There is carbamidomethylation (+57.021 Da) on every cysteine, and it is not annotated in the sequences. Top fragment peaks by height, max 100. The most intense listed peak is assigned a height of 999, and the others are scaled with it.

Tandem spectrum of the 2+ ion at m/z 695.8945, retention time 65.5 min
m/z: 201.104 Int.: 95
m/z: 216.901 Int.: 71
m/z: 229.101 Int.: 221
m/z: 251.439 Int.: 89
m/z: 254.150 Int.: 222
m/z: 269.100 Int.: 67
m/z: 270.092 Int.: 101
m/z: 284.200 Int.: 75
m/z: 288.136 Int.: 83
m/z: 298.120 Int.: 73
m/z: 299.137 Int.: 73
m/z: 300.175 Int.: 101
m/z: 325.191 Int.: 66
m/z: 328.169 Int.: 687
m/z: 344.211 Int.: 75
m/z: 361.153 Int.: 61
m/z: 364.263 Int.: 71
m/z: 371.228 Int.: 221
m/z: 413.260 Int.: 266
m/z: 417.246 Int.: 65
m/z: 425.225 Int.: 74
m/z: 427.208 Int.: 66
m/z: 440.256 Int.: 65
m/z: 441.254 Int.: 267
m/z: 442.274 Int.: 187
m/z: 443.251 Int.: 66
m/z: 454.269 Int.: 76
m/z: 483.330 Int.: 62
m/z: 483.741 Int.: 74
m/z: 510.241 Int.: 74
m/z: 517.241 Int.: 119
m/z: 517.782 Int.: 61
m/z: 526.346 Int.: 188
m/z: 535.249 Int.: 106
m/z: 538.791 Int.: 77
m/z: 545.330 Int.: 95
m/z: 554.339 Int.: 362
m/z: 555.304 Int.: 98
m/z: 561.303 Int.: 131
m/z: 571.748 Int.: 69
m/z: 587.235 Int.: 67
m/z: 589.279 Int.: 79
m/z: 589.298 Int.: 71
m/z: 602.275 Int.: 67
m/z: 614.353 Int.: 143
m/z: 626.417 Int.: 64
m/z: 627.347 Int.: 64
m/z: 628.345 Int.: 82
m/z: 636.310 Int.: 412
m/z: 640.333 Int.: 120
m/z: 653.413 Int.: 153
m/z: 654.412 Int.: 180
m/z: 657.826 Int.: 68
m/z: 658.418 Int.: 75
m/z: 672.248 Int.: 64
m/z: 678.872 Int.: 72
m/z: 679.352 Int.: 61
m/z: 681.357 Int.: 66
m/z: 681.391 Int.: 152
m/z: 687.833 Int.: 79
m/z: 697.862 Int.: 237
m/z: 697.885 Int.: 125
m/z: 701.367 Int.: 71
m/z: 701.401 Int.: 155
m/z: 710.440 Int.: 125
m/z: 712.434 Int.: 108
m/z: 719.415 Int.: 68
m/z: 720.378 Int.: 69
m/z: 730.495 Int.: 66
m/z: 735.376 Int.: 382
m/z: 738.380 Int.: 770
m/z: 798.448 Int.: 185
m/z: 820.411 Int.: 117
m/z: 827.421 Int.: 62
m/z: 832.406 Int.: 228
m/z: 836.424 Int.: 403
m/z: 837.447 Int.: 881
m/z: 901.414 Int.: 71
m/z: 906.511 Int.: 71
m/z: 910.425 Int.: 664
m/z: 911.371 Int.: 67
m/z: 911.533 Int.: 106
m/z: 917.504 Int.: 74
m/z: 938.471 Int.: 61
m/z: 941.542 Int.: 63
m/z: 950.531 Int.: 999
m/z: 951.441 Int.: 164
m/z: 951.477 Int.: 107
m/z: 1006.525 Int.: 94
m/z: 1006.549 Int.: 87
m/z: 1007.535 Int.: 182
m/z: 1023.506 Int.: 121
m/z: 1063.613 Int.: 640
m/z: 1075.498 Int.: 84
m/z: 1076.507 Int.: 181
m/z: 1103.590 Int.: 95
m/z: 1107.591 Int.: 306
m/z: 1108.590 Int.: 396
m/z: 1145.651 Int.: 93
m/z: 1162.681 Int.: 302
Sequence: PMVLLVGQYSVGK [near certain]
Modified residues: none
Monoisotopic mass: 1389.7690 Da
Precursor error: +3.9 ppm
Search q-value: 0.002
Order not shown by the fragments: P1-M2, Q8-K13
Peak identities: 201.10 is a_2, 229.10 is b_2, 300.18 is a_3, 328.17 is b_3, 413.26 is a_4, 441.25 is b_4, 526.35 is a_5, 554.34 is b_5, 653.41 is b_6, 681.36 is y_6, 720.38 is y_7-H2O, 738.38 is y_7, 820.41 is y_8-NH3, 837.45 is y_8, 950.53 is y_9, 1063.61 is y_10, 1145.65 is y_11-NH3, 1162.68 is y_11

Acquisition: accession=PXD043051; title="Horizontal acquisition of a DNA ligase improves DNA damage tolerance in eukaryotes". Biological source: Adineta vaga. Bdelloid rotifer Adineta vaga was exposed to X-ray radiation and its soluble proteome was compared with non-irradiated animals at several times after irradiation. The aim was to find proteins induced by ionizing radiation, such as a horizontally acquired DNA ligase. Digestion enzyme: trypsin. The instrument in this experiment was timsTOF Pro.